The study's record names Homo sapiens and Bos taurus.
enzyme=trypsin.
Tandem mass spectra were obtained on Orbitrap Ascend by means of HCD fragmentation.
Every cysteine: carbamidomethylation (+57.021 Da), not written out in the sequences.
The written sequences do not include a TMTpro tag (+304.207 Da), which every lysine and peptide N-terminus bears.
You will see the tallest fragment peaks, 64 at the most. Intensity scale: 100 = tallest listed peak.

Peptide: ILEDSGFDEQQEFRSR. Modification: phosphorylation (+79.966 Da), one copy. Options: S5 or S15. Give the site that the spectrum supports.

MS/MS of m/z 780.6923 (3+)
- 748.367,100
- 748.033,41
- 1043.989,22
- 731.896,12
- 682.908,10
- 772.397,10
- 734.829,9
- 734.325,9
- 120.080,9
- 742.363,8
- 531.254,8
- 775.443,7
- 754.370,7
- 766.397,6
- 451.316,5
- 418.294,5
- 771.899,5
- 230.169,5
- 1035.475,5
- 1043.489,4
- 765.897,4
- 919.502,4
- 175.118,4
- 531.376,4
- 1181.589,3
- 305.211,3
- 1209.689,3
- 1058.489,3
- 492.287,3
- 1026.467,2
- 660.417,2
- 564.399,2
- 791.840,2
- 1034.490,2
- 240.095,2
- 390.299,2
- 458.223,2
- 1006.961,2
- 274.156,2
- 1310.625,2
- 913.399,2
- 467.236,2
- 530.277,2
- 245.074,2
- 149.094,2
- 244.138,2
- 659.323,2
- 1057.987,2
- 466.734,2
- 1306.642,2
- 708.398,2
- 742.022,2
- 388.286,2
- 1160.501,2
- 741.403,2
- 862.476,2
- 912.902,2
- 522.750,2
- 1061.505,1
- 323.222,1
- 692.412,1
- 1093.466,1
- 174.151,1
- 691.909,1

Looking at b6 at 919.502, b8 at 1181.589 and b9 at 1310.625, the match is with S15, not with S5. S15 is the modified position, so the peptide reads ILEDSGFDEQQEFRS(ph)R.

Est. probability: 0.99
Matched peaks:
* 120.080 = imm(F)
* 175.118 = y1
* 244.138 = y2-H3PO4
* 274.156 = y4-H3PO4²⁺
* 305.211 = tag ion
* 390.299 = a1
* 418.294 = b1
* 466.734 = y7-H3PO4²⁺
* 467.236 = y7-H3PO4²⁺+i
* 531.254 = y8-H3PO4²⁺
* 531.376 = b2
* 660.417 = b3
* 734.325 = y12-H3PO4²⁺
* 734.829 = y12-H3PO4²⁺+i
* 748.033 = precursor-H3PO4³⁺
* 748.367 = precursor-H3PO4³⁺+i
* 775.443 = b4
* 791.840 = y13-H3PO4²⁺
* 862.476 = b5
* 912.902 = y15-H3PO4²⁺
* 913.399 = y15-H3PO4²⁺+i
* 919.502 = b6
* 1034.490 = b15-H3PO4²⁺
* 1061.505 = y8-H3PO4
* 1181.589 = b8
* 1310.625 = b9